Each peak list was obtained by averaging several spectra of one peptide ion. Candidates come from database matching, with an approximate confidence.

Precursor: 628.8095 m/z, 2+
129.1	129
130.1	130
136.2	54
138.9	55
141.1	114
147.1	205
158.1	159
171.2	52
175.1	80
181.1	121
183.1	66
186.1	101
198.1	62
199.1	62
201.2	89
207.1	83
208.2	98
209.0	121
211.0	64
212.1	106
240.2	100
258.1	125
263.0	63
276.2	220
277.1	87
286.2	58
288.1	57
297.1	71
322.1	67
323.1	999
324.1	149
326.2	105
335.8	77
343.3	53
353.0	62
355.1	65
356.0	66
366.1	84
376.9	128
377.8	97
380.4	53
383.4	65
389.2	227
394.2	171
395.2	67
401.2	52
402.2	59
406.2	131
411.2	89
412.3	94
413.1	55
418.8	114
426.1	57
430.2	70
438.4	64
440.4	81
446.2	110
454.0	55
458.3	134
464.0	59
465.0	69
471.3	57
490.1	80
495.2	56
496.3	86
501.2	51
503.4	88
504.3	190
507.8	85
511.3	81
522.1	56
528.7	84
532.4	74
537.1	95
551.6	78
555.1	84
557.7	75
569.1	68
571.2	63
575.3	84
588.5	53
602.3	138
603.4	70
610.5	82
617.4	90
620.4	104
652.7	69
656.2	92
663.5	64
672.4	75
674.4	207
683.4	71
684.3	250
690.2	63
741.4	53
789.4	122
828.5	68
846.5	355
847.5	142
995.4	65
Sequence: QPNAGN[+0.9840]GLDLEK - 99%
PTMs: deamidation on N6
Elemental formula: C52H85N15O21
Intensity explained: 35%
Bond coverage: 8 of 11
Order taken from the database: Q1-A4
Ion assignments:
mz,ion
129.1,y1-H2O
130.1,y1-NH3
147.1,y1
198.1,a2
208.2,b2-H2O
276.2,y2
322.1,b3-H2O
323.1,b3-NH3
389.2,y3
394.2,b4-NH3
411.2,b4
504.3,y4
617.4,y5
674.4,y6
789.4,y7
828.5,y8-H2O
846.5,y8
847.5,y8 13C

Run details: Source species: Zea mays. Fragment ions were generated by HCD. Fragment masses are of low resolution, good to about 0.5 m/z.